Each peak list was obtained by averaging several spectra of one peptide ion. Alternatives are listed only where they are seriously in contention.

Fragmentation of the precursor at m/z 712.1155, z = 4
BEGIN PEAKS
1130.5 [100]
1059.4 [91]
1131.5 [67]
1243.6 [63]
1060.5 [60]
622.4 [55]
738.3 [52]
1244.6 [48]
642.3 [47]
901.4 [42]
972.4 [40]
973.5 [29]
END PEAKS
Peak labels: 738.3: y6, 901.4: y7 +Y, 972.4: y8 +A, 1059.4: y9 +S, 1130.5: y10 +A, 1243.6: y11 +L, 622.4: y11++, 642.3: b6, 973.5: y8 isotope, 1060.5: y9 isotope, 1131.5: y10 isotope, 1244.6: y11 isotope
Best match: DITAQIISASIAGDM(ox)VLASAYSHELPR (90%)
Theoretical neutral mass: 2844.4328 Da; Cleavages seen: 7 of 26

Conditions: The sample was taken from Zea mays. Precursor fragmentation: HCD. Fragment masses are of low resolution, good to about 0.5 m/z.